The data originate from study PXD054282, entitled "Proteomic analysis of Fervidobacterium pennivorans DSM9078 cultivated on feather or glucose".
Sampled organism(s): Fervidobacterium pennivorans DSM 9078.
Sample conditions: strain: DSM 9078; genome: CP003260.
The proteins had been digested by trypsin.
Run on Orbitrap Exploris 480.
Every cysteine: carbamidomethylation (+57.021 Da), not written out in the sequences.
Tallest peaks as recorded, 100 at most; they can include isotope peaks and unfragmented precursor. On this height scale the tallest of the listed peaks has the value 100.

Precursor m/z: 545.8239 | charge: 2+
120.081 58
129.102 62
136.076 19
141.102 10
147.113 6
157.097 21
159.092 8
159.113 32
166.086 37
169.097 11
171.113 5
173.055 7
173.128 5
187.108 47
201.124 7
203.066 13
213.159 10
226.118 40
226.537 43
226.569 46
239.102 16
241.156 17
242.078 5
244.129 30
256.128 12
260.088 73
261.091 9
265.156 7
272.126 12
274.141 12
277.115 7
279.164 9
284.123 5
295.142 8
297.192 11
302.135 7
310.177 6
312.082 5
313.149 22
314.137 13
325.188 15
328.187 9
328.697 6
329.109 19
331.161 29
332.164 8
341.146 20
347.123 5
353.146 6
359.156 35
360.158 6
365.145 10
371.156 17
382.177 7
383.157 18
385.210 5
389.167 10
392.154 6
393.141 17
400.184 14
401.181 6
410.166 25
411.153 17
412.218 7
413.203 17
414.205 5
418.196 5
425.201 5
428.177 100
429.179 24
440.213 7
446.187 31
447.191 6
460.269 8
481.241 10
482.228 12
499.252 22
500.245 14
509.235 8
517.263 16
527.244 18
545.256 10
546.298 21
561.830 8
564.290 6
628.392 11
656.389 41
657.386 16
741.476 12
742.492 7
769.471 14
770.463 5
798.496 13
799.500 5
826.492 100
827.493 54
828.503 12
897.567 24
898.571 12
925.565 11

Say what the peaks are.
y1 (166.09), y2 (265.16), b4 (460.27), b5 2+ (279.16), b6 (656.39), b6 2+ (328.70), b7 (769.47), b8 (826.49), b9 (925.57), a6 (628.39), a7 (741.48), a8 (798.50), a9 (897.57), immonium F (120.08), b6 isotope (657.39), a8 isotope (799.50), b8 isotope (827.49), b8 2nd isotope (828.50), a9 isotope (898.57)

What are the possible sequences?
RVFGPVLGVF
P(correct): 0.99
Alternatives: none close

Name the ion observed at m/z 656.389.
m/z 656.389 is due to b6, that is, the first 6 residues (RVFGPV), charge 1+.